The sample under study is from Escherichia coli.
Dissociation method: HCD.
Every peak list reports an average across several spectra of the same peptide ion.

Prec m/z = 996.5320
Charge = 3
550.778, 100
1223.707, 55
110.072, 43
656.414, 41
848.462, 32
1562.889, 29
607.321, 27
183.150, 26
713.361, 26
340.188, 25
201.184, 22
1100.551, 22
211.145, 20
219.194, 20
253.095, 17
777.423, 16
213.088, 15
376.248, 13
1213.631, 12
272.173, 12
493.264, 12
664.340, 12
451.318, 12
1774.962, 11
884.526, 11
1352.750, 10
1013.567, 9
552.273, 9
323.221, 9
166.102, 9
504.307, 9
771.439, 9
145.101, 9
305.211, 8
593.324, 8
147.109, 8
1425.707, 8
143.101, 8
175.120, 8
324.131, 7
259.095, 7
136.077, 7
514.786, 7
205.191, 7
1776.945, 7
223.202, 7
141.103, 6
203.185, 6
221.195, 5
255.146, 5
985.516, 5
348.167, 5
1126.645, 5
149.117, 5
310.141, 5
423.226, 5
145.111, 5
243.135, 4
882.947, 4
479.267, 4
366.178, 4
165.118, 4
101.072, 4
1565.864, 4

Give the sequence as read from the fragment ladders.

Charge 3+ and m/z 996.5320 put the neutral mass of the precursor at 2986.574 Da.

Beginning at water plus a proton (19.018), read the y ions from the C-terminus:
y1 175.120: +156.102 = R
y2 272.173: +97.053 = P
y? 656.414: +384.241 = an unread stretch
y? 771.439: +115.025 = D
y? 884.526: +113.087 = L/I
y? 1013.567: +129.041 = E
y? 1126.645: +113.078 = L/I
y? 1223.707: +97.062 = P
y? 1352.750: +129.043 = E
y? 1562.889: +210.139 = possibly L/I + P
y? 1774.962: +212.073 = possibly D + P
How far from the last y ion to MH+? 1212.62 = an unread stretch

In the b series, reading runs from the N-terminus and begins at a proton (1.007):
b1 376.248: +375.241 = A with the terminal +304.21
b2 504.307: +128.059 = Q
b? 664.340: +160.033 = possibly C + G
b? 777.423: +113.083 = L/I
b? 848.462: +71.039 = A
b? 985.516: +137.054 = H
b? 1100.551: +115.035 = D
b? 1213.631: +113.080 = L/I
b? 1425.707: +212.076 = possibly D + P

Sequence with mass gaps: (+304.21)-AQ[160.033]LAHDL[212.076][210.139]EPLELD[384.241]PR. L is written for L/I.

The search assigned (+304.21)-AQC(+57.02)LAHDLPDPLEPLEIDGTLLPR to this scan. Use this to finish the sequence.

Gap 160.033 -> C(+57.02) (160.031)
Gap 212.076 -> PD (212.080)
Gap 210.139 -> PL (210.137)
Gap 384.241 -> GTLL (384.237)
Calculated mass 2986.574 Da; observed 2986.574 Da.

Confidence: confident
Fragment annotation:
- 550.778: b7²⁺
- 1223.707: y11
- 110.072: immonium H
- 656.414: y6
- 848.462: b5
- 1562.889: y14
- 607.321: b8²⁺
- 183.150: LP-CO internal
- 713.361: b10²⁺
- 340.188: PLE internal
- 1100.551: b7
- 211.145: LP internal
- 253.095: HD internal
- 777.423: b4
- 213.088: PD internal
- 376.248: b1
- 1213.631: b8
- 272.173: y2
- 493.264: b6²⁺
- 664.340: b3
- 1774.962: y16
- 884.526: y8
- 1352.750: y12
- 1013.567: y9
- 552.273: PDPLE internal
- 504.307: b2
- 771.439: y7
- 305.211: intact tag
- 1425.707: b10
- 175.120: y1
- 324.131: AHD internal
- 255.146: y2-NH3
- 985.516: b6
- 1126.645: y10
- 310.141: PDP internal
- 423.226: LPDP internal
- 243.135: LE internal
- 882.947: b13²⁺
- 366.178: HDL internal
- 101.072: immonium Q